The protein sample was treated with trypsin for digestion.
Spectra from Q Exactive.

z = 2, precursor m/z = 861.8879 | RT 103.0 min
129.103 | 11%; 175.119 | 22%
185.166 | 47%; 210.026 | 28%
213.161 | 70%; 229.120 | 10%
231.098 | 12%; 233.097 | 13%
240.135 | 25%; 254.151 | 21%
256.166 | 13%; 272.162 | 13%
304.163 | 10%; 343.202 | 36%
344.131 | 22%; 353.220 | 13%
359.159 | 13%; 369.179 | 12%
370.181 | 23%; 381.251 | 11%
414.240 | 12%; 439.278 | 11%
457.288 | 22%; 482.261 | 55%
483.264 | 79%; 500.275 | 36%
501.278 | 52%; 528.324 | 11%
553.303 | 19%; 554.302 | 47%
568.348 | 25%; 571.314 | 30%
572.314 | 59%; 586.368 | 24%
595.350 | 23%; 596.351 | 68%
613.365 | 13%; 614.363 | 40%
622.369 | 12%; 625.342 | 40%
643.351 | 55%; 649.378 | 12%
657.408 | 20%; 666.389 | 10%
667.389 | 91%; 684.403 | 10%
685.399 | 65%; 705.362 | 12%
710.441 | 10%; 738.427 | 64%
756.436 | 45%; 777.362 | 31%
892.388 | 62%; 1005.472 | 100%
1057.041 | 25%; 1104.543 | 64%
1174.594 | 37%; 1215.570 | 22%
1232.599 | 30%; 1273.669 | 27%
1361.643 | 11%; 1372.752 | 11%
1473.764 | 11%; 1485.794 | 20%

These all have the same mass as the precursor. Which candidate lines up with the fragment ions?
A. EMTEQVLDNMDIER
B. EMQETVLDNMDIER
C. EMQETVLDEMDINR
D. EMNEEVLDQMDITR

A, namely EMTEQVLDNMDIER. For the b and y ions, the match counts are 8 for A, 6 for B, 5 for C and 1 for D.

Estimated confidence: very strong, 99%
Fragment assignments: 175.119: y1, 304.163: y2, 777.362: y6, 892.388: y7, 1005.472: y8, 1104.543: y9, 1232.599: y10, 1361.643: y11, 1215.570: y10-NH3, 344.131: b3-H2O, 233.097: a2